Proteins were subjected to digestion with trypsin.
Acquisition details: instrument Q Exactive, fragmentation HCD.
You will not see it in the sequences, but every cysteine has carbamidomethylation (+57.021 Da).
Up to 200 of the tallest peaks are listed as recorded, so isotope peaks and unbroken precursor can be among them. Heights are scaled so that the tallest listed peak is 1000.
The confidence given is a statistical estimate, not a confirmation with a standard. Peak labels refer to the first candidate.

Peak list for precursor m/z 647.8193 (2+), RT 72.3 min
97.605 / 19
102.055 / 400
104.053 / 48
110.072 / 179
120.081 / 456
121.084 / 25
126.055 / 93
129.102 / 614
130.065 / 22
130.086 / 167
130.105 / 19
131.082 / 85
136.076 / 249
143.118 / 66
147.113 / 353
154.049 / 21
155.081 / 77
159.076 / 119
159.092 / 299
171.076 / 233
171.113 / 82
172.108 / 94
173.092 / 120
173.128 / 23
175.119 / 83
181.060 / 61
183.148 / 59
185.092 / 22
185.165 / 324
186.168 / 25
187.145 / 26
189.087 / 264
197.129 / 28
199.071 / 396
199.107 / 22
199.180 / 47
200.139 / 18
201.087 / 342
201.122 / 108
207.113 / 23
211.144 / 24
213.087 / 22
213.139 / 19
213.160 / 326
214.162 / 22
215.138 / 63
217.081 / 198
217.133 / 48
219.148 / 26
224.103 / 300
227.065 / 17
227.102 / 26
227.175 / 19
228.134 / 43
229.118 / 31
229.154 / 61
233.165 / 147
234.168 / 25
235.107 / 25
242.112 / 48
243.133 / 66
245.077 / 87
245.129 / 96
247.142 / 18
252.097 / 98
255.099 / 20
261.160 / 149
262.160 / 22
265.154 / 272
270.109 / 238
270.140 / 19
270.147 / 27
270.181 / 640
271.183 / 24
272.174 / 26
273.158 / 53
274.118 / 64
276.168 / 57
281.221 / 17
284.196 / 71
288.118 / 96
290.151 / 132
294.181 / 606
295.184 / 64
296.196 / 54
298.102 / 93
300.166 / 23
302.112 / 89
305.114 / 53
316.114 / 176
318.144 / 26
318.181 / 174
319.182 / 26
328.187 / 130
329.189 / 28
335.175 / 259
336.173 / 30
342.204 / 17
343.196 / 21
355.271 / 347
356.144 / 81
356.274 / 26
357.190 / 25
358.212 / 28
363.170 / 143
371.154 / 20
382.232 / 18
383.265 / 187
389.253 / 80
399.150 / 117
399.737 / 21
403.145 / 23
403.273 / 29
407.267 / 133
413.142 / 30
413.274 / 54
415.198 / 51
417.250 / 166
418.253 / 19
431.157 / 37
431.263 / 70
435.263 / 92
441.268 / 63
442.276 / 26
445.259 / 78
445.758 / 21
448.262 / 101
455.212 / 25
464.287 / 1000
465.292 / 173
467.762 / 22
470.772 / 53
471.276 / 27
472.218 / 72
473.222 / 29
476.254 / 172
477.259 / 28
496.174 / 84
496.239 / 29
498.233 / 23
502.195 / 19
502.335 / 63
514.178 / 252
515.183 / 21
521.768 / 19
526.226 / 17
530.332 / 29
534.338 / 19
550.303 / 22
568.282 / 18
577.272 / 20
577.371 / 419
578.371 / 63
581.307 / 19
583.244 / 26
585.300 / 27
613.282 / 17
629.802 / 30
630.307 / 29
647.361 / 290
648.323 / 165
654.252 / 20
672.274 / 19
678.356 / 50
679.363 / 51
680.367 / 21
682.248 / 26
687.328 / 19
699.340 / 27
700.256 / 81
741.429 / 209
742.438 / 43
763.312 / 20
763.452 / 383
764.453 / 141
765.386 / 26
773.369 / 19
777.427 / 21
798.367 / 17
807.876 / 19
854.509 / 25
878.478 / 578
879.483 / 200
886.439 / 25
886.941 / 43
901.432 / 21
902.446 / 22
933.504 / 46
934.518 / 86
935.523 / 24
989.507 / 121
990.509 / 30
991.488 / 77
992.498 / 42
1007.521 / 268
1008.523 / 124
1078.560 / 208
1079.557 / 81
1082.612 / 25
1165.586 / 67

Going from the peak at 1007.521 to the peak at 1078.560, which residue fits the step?
They sit 71.039 apart, and that matches alanine (A) (residue mass 71.037).

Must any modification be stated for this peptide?
No, nothing to report.

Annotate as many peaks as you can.
102.06 → a_1
120.08 → imm(F)
121.08 → imm(F) M+1
129.10 → y_1-H2O
130.09 → y_1-NH3
130.11 → y_1-H2O M+1
131.08 → internal-SA-CO
143.12 → internal-IG-CO
147.11 → y_1
159.08 → internal-SA
159.09 → imm(W)
171.11 → internal-IG
173.09 → internal-AE-CO
189.09 → a_2
199.07 → b_2-H2O
201.09 → internal-AE
217.08 → b_2
227.07 → internal-ED-H2O
233.17 → internal-LF-CO
234.17 → internal-LF-CO M+1
245.08 → internal-ED
261.16 → internal-LF
262.16 → internal-LF M+1
270.11 → b_3-H2O
274.12 → internal-DW-CO
284.20 → internal-IGL
288.12 → b_3
294.18 → y_2
295.18 → y_2 M+1
298.10 → internal-AED-H2O
302.11 → internal-DW
316.11 → internal-AED
318.18 → internal-GLF
319.18 → internal-GLF M+1
357.19 → internal-WIG
382.23 → y_6 2+
389.25 → y_3-H2O
399.15 → b_4-H2O
403.15 → internal-SAED
407.27 → y_3
415.20 → internal-DWI
431.16 → internal-EDW
431.26 → internal-IGLF
464.29 → y_4
465.29 → y_4 M+1
472.22 → internal-DWIG
473.22 → internal-DWIG M+1
502.20 → internal-AEDW
514.18 → b_5-H2O
515.18 → b_5-H2O M+1
577.37 → y_5
578.37 → y_5 M+1
700.26 → b_6-H2O
763.45 → y_6
764.45 → y_6 M+1
878.48 → y_7
879.48 → y_7 M+1
989.51 → y_8-H2O
990.51 → y_8-H2O M+1
1007.52 → y_8
1008.52 → y_8 M+1
1078.56 → y_9
1079.56 → y_9 M+1
1165.59 → y_10

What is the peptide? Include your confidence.
1) ESAEDWIGLFK | 0.99